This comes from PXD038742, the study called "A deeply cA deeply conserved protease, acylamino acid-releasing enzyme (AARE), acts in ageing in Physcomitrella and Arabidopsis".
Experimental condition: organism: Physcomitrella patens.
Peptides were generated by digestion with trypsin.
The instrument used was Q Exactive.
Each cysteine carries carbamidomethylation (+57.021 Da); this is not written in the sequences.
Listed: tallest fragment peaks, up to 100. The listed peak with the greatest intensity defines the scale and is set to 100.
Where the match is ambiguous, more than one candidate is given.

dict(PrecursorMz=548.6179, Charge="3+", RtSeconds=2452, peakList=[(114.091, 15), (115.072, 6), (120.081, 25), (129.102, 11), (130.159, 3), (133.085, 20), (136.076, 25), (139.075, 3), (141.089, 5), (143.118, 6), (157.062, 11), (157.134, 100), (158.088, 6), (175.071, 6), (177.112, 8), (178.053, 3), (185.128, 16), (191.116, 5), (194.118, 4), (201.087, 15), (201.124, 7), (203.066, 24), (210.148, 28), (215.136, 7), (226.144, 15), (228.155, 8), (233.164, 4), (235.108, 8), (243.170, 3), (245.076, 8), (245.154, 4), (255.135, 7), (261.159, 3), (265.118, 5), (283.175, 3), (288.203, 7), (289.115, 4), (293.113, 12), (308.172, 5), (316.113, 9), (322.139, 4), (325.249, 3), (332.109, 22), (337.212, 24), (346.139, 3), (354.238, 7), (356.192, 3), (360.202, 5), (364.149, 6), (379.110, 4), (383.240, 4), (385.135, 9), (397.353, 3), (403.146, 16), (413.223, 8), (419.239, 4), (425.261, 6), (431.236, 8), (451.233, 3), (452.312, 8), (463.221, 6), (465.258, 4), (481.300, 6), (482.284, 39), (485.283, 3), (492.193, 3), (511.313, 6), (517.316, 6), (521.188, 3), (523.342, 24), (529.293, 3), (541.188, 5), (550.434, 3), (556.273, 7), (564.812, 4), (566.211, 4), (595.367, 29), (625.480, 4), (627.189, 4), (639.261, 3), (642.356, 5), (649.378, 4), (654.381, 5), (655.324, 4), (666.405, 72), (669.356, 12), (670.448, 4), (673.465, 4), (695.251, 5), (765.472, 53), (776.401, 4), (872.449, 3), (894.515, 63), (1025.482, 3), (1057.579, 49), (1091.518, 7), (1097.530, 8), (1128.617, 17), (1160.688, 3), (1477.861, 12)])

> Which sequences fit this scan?
AISDEAYEVALGHIR
Probability: 99%
Lower-ranked matches: none

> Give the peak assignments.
[(288.203, "y2"), (425.261, "y3"), (482.284, "y4"), (595.367, "y5"), (666.405, "y6"), (765.472, "y7"), (383.240, "y7(2+)"), (894.515, "y8"), (1057.579, "y9"), (529.293, "y9(2+)"), (1128.617, "y10"), (564.812, "y10(2+)"), (185.128, "b2"), (465.258, "y4-17"), (649.378, "y6-17"), (157.134, "a2"), (175.071, "int(SD-28)"), (201.087, "int(EA)"), (201.124, "int(IS)"), (203.066, "int(SD)"), (235.108, "int(AY)"), (245.076, "int(DE)"), (265.118, "int(YE-28)"), (293.113, "int(YE)"), (308.172, "int(LGH)"), (316.113, "int(DEA)"), (332.109, "int(SDE)"), (346.139, "int(EAY-18)"), (364.149, "int(EAY)"), (403.146, "int(SDEA)"), (463.221, "int(AYEV)"), (136.076, "Imm-Y")]